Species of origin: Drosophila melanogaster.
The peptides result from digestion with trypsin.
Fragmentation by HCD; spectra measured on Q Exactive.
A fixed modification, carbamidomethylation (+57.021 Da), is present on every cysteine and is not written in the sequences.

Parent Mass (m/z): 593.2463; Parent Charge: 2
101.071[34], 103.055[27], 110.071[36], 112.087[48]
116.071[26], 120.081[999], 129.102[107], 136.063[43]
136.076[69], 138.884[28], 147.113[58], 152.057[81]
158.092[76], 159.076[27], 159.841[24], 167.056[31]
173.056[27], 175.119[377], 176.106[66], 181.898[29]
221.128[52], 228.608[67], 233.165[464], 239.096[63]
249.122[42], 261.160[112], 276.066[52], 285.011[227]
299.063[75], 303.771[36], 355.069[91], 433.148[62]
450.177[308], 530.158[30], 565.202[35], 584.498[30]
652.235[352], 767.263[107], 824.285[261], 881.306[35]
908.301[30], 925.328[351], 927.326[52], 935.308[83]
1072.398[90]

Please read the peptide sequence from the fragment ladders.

The precursor has m/z 593.2463 and charge 2+, which gives a neutral mass of 1184.478 Da.

y ladder from the C-terminus, baseline water + proton = 19.018:
y1 175.119: +156.101 = R
y3 450.177: +275.058 = possibly C(+57.02) + D (order not shown)
y4 565.202: +115.025 = D
y5 652.235: +87.033 = S
y6 767.263: +115.028 = D
y7 824.285: +57.022 = G
y8 925.328: +101.043 = T
y9 1072.398: +147.070 = F
Mass difference, last y ion to MH+: 113.09 = L/I

Partial sequence: LFTGDSD[gap 275.058]R. Leu and Ile weigh the same, so both are written L.

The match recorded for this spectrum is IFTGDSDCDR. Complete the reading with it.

275.058 = C(cam)D (calculated 275.058)
Total: 1184.477 Da calculated, 1184.478 Da from the precursor.

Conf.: secure
Peaks accounted for:
112.09  imm. R-NH3
120.08  imm. F
158.09  y1-NH3
159.08  int. TG
173.06  int. GD
175.12  y1
221.13  int. FT-CO
233.17  a2
249.12  int. FT
261.16  b2
276.07  int. DC
433.15  y3-NH3
450.18  y3
565.20  y4
652.24  y5
767.26  y6
824.29  y7
908.30  y8-NH3
925.33  y8
1072.40  y9